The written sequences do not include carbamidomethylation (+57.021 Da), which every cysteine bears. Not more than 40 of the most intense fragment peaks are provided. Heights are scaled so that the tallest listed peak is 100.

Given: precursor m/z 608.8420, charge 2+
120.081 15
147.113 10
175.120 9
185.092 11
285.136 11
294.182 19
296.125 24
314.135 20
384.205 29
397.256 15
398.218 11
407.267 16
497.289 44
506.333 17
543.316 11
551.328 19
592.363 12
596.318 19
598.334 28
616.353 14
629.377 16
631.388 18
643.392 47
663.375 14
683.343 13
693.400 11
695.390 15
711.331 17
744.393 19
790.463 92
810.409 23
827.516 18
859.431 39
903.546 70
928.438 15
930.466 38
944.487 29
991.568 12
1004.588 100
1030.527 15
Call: DPTLFHVLFK, probability 0.99
Modifications: none
Calculated mass: 1215.6652 Da
Intensity explained: 63%
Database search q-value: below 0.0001
Protein match: Putative transmembrane protein (BN1205_050440, B6KUH0)
Species: Toxoplasma gondii
Order not fixed by the main ion series: none
Assignments: 147.113 -> y1, 294.182 -> y2, 407.267 -> y3, 506.333 -> y4, 643.392 -> y5, 790.463 -> y6, 903.546 -> y7, 1004.588 -> y8, 551.328 -> y9^2+, 314.135 -> b3, 810.409 -> b7, 296.125 -> b3-H2O, 185.092 -> a2, 285.136 -> internal FH, 384.205 -> internal FHV, 398.218 -> internal LFH, 497.289 -> internal LFHV, 596.318 -> internal PTLFH, 695.390 -> internal PTLFHV, 120.081 -> immonium F

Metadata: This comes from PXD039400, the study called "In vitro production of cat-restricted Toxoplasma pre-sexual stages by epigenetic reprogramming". The study covers Homo sapiens and Toxoplasma gondii RH. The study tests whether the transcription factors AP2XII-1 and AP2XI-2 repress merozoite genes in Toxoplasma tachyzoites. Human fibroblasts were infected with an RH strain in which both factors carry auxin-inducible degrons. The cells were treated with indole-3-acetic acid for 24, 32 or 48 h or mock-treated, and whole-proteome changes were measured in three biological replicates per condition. Infected human fibroblasts were lysed in cell lysis buffer. Proteins were stacked on a NuPAGE gel and digested in-gel with trypsin. NanoLC-MS/MS used a 200 cm µPAC column, a 360-min gradient and a Q Exactive HF. Sample conditions: strain: RH AP2XII-1 mAID / AP2XI-2 mAID; material: infected human foreskin fibroblast cells; genotype: AP2XII-1 and AP2XI-2 conditional double knockdown (auxin-inducible degron); treatment: indole-3-acetic acid (AP2 depletion); time: 48 h; medium: DMEM with 10% fetal bovine serum. Cleavage enzyme: trypsin. Mass spectrometer: Q Exactive HF.